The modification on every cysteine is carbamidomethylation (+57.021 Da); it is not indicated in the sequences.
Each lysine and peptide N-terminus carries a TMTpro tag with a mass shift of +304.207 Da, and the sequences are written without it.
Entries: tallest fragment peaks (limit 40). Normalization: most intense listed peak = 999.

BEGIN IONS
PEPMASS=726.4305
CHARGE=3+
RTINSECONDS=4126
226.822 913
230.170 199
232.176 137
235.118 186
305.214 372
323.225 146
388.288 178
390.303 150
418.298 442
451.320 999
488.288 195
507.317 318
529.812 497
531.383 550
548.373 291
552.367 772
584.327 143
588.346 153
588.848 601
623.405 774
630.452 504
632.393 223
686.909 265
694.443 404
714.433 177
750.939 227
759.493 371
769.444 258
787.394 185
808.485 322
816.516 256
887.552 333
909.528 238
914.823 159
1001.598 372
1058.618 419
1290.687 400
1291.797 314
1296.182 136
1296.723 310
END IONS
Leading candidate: IIVEGANGPITNAATK
Est. probability: 99%
Mods: only the fixed ones; Molecular formula: C84[13C]14H167N21[15N]4O29; Monoisotopic mass: 2176.2713 Da; Share of listed intensity explained: 57%; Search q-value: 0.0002; Protein match: Glutamate dehydrogenase (Bd0717, Q6MPX2); Protein positions: 318-333; Organism: Bdellovibrio bacteriovorus; Measured neutral mass: 2176.270 Da; Order not shown by the fragments: P9-I10
What each peak is:
mz,ion
451.320,y1
552.367,y2
623.405,y3
694.443,y4
808.485,y5
909.528,y6
588.848,y9 2+
418.298,b1
531.383,b2
630.452,b3
759.493,b4
816.516,b5
887.552,b6
1001.598,b7
1058.618,b8
390.303,a1
305.214,tag ion

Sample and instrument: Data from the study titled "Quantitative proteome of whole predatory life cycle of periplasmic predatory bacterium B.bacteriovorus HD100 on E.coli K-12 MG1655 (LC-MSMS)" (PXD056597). The sample is from Bdellovibrio bacteriovorus HD100. The sample: strain: HD100 and K-12 MG1655; material: cell pellet; genotype: wild type; medium: Ca/HEPES buffer. Proteolytic enzyme: trypsin. The instrument was Orbitrap Fusion Lumos.